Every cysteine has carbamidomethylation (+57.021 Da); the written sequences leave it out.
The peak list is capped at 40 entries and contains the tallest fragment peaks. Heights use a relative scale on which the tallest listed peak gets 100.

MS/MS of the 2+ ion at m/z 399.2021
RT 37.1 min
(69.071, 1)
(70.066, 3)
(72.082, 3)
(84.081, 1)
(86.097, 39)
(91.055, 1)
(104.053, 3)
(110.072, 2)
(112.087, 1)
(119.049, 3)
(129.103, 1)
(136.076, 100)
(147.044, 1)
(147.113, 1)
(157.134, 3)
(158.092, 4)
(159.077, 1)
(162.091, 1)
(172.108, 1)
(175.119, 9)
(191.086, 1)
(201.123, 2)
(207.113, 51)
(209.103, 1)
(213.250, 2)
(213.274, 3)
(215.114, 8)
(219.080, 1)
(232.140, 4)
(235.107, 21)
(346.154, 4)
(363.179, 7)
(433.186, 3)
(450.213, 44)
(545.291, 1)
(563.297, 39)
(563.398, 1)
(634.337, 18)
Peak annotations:
175.119 → y1
232.140 → y2
363.179 → y3
450.213 → y4
563.297 → y5
634.337 → y6
235.107 → b2
158.092 → y1-NH3
215.114 → y2-NH3
346.154 → y3-NH3
433.186 → y4-NH3
545.291 → y5-H2O
207.113 → a2
191.086 → int(SM-CO)
201.123 → int(IS)
219.080 → int(SM)
86.097 → Imm-L/I
104.053 → Imm-M
112.087 → Imm-R-NH3
136.076 → Imm-Y
Sequence: YAISMGR
Chance of being right: 99%
Modified residues: none
Matched intensity: 92%
Backbone bonds with an ion: 6 of 6
Residues the ladder does not order: none

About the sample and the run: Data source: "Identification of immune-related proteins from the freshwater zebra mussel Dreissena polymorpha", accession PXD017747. The origin of the sample is Dreissena polymorpha. Peptides were produced with trypsin as the protease. Instrument for these spectra: Q Exactive HF.